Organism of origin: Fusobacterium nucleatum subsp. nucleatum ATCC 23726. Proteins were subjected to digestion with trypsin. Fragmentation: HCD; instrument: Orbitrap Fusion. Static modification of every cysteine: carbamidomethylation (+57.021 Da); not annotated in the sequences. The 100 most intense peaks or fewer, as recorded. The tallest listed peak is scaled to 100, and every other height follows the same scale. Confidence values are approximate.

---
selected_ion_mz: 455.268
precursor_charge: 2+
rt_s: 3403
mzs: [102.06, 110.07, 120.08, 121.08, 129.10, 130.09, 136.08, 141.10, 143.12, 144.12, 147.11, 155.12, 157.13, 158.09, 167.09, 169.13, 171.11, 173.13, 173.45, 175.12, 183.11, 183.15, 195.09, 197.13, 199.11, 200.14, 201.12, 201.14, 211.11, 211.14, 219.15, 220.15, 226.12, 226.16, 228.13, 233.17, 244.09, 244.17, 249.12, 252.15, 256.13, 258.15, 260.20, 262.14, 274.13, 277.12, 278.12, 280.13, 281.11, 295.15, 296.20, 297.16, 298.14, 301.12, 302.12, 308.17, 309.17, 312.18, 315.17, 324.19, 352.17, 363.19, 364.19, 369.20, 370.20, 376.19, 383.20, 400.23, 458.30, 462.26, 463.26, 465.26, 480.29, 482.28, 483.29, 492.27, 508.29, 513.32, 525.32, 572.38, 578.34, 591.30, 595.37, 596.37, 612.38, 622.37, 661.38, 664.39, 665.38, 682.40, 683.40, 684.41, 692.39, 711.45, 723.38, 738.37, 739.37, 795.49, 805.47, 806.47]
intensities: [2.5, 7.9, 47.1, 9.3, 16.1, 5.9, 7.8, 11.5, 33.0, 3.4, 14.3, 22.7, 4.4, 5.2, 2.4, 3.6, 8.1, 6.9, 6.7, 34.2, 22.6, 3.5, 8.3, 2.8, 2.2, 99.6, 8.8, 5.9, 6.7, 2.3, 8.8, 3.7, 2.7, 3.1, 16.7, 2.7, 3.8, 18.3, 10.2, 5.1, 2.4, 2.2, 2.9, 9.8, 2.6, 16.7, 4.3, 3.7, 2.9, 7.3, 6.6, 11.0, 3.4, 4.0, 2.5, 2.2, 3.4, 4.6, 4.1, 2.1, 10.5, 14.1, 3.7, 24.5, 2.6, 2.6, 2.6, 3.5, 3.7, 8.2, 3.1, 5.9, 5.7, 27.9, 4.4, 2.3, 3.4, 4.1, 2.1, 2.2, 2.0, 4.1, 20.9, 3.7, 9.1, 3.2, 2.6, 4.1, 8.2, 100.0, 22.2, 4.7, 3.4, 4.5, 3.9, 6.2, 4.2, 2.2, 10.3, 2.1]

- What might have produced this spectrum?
  NISLLGHR
Assignment confidence: almost certain

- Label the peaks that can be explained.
  110.07 is imm(H), 143.12 is int(LG-CO), 144.12 is int(LG-CO) 13C, 158.09 is y1-NH3, 167.09 is int(GH-CO), 171.11 is int(LG), 173.13 is int(IS-CO), 175.12 is y1, 183.11 is int(IS-H2O), 195.09 is int(GH), 200.14 is a2, 201.12 is int(IS), 201.14 is a2 13C, 211.11 is b2-NH3, 228.13 is b2, 295.15 is y2-NH3, 297.16 is b3-H2O, 298.14 is b3-NH3, 308.17 is int(LGH), 312.18 is y2, 315.17 is b3, 352.17 is y3-NH3, 369.20 is y3, 370.20 is y3 13C, 465.26 is y4-NH3, 482.28 is y4, 483.29 is y4 13C, 578.34 is y5-NH3, 595.37 is y5, 596.37 is y5 13C, 664.39 is y6-H2O, 665.38 is y6-NH3, 682.40 is y6, 683.40 is y6 13C, 684.41 is y6 13C2, 795.49 is y7

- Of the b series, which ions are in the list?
  b2 and b3.

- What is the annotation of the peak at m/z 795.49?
  Identity of m/z 795.49: y7 - the last 7 residues (ISLLGHR), charge 1+.

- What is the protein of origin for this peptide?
  Elongation factor G (HMPREF3221_00099, A0A133PEA7), residues 13 to 20 (not unique: other genes encoding it, 1).

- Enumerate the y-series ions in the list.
  y1, y2, y3, y4, y5, y6 and y7.